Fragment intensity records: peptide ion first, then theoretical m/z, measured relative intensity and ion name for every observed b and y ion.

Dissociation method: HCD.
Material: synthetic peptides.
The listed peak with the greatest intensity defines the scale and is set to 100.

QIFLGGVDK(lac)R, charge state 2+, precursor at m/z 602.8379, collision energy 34
175.119 <8%> = y1
242.150 <20%> = b2
352.190 <1%> = y6²⁺
375.235 <60%> = y2
389.218 <11%> = b3
408.732 <2%> = y7²⁺
490.262 <7%> = y3
502.302 <1%> = b4
589.330 <3%> = y4
646.352 <18%> = y5
703.373 <100%> = y6
816.457 <42%> = y7
963.526 <86%> = y8
1076.610 <3%> = y9

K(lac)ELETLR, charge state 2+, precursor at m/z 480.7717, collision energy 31
175.119 <17%> = y1
259.650 <1%> = y4²⁺
288.203 <5%> = y2
316.192 <1%> = y5²⁺
330.166 <32%> = b2
389.251 <16%> = y3
443.250 <10%> = b3
518.293 <28%> = y4
572.293 <1%> = b4
631.377 <100%> = y5
673.340 <1%> = b5
760.420 <41%> = y6

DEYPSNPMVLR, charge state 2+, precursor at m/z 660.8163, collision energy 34
175.119 <34%> = y1
245.077 <42%> = b2
288.203 <7%> = y2
457.250 <14%> = y8²⁺
538.781 <4%> = y9²⁺
615.365 <34%> = y5
729.408 <15%> = y6
816.440 <26%> = y7
913.492 <100%> = y8
1033.430 <5%> = b9
1076.556 <6%> = y9

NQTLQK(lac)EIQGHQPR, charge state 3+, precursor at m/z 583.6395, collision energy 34
175.119 <39%> = y1
243.109 <48%> = b2
269.148 <7%> = y4²⁺
272.172 <66%> = y2
297.659 <5%> = y5²⁺
344.156 <10%> = b3
361.688 <7%> = y6²⁺
400.230 <34%> = y3
418.230 <14%> = y7²⁺
457.241 <2%> = b4
482.752 <15%> = y8²⁺
537.289 <23%> = y4
582.810 <48%> = y9²⁺
585.299 <2%> = b5
594.311 <100%> = y5
646.839 <22%> = y10²⁺
703.381 <32%> = y11²⁺
722.369 <84%> = y6
753.905 <34%> = y12²⁺
785.415 <2%> = b6
835.453 <60%> = y7
914.458 <2%> = b7
964.496 <58%> = y8
1164.612 <48%> = y9
1292.671 <16%> = y10

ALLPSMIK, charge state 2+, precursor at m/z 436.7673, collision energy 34
147.113 <24%> = y1
185.128 <69%> = b2
260.197 <25%> = y2
288.165 <19%> = y5²⁺
298.213 <4%> = b3
391.237 <12%> = y3
478.269 <22%> = y4
575.322 <100%> = y5
688.406 <32%> = y6

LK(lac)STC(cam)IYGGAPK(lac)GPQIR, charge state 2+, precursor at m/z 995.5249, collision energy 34
175.119 <100%> = y1
314.207 <62%> = b2
401.239 <23%> = b3
570.336 <26%> = y5
867.505 <77%> = y7
938.542 <21%> = y8
1052.585 <78%> = y10
1215.648 <57%> = y11

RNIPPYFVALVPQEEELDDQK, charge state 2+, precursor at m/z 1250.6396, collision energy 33
147.113 <8%> = y1
271.151 <9%> = b2
275.171 <22%> = y2
384.235 <27%> = b3
390.198 <16%> = y3
505.225 <18%> = y4
618.309 <17%> = y5
741.404 <9%> = b6
747.352 <11%> = y6
876.395 <11%> = y7
888.473 <17%> = b7
987.541 <8%> = b8
1005.437 <14%> = y8
1058.578 <17%> = b9
1171.662 <38%> = b10
1230.548 <69%> = y10
1270.731 <100%> = b11
1329.617 <9%> = y11
1442.701 <7%> = y12
1495.842 <5%> = b13
1624.885 <7%> = b14
1882.970 <7%> = b16

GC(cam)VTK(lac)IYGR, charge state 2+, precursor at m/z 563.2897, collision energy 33
175.119 <11%> = y1
232.140 <16%> = y2
317.128 <1%> = b3
354.706 <2%> = y5²⁺
395.204 <29%> = y3
405.229 <4%> = y6²⁺
418.175 <1%> = b4
454.764 <1%> = y7²⁺
508.288 <36%> = y4
708.404 <35%> = y5
809.452 <100%> = y6
908.520 <63%> = y7
951.460 <1%> = b8

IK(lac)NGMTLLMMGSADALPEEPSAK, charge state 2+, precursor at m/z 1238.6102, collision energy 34
147.113 <7%> = y1
218.150 <5%> = y2
305.182 <7%> = y3
314.207 <18%> = b2
402.235 <64%> = y4
428.250 <6%> = b3
485.272 <6%> = b4
531.277 <10%> = y5
757.373 <100%> = y7
830.444 <3%> = b7
870.457 <9%> = y8
941.494 <8%> = y9
1056.521 <4%> = y10
1127.558 <3%> = y11
1271.611 <10%> = y13
1402.652 <8%> = y14
1533.692 <5%> = y15
1646.776 <4%> = y16

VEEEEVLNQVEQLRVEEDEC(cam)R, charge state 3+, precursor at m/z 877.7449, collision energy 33
175.119 <13%> = y1
229.118 <43%> = b2
335.150 <20%> = y2
358.161 <20%> = b3
464.192 <27%> = y3
487.203 <13%> = b4
546.741 <7%> = y8²⁺
579.219 <7%> = y4
603.283 <7%> = y9²⁺
616.246 <9%> = b5
667.312 <15%> = y10²⁺
708.262 <6%> = y5
715.314 <3%> = b6
731.833 <16%> = y11²⁺
781.367 <18%> = y12²⁺
837.304 <4%> = y6
845.397 <29%> = y13²⁺
902.418 <70%> = y14²⁺
936.373 <4%> = y7
958.960 <100%> = y15²⁺
1008.494 <62%> = y16²⁺
1073.016 <32%> = y17²⁺
1137.537 <33%> = y18²⁺
1202.058 <48%> = y19²⁺
1266.580 <11%> = y20²⁺

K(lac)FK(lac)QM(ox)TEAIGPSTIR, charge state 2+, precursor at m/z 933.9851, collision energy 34
175.119 <33%> = y1
288.203 <5%> = y2
348.192 <19%> = b2
389.251 <5%> = y3
548.308 <47%> = b3
573.336 <19%> = y5
630.357 <100%> = y6
660.335 <11%> = y12²⁺
676.366 <8%> = b4
743.441 <28%> = y7
814.478 <32%> = y8
943.521 <26%> = y9
1044.568 <37%> = y10
1124.529 <3%> = b8
1191.604 <21%> = y11
1319.662 <19%> = y12
1519.778 <12%> = y13

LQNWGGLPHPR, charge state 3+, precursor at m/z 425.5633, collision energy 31
175.119 <34%> = y1
205.119 <11%> = y3²⁺
242.150 <36%> = b2
253.645 <24%> = y4²⁺
272.172 <50%> = y2
338.698 <2%> = y6²⁺
356.193 <5%> = b3
367.209 <9%> = y7²⁺
409.231 <15%> = y3
460.248 <40%> = y8²⁺
506.283 <100%> = y4
517.270 <15%> = y9²⁺
542.272 <1%> = b4
581.299 <1%> = y10²⁺
619.367 <2%> = y5
656.315 <6%> = b6
676.389 <17%> = y6
733.410 <64%> = y7
919.490 <8%> = y8